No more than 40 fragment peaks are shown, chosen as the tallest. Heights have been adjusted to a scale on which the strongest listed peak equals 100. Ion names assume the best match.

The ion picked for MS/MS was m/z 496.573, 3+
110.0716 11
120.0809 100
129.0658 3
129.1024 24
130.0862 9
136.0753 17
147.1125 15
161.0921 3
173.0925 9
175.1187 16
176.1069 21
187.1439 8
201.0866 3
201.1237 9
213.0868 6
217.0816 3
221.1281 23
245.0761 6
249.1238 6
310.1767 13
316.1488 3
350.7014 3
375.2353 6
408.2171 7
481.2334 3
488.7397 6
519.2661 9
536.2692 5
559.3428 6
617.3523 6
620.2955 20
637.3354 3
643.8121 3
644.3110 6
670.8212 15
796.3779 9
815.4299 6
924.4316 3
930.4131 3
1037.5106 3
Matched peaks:
m/z 120.08: Imm-F
m/z 129.10: y1-H2O
m/z 221.13: a2
m/z 620.30: y10^2
m/z 136.08: Imm-Y
m/z 147.11: y1
m/z 670.82: y11^2
m/z 310.18: y2
m/z 796.38: y6
m/z 130.09: y1-NH3
m/z 519.27: y8^2
m/z 249.12: b2
m/z 1037.51: y8
m/z 924.43: y7
m/z 316.15: int. SDL
Assignment: FTSDLQDKNEYK (99%)
Modifications: none
Formula: C65H98N16O24
Source protein: Nucleoporin Nup37 (NUP37, Q8NFH4)
Location: 107-118
Species: Homo sapiens

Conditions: Species of origin: Homo sapiens. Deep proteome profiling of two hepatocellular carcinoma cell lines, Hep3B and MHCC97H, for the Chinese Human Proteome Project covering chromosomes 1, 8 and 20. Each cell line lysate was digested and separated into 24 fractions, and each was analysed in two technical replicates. Conditions of this sample: run type: fraction series; strain: Hep3B; material: cells; health: hepatocellular carcinoma; method: Q Exactive, data-dependent LC-MS/MS; fraction: fraction 21. How were the ions fragmented? By HCD.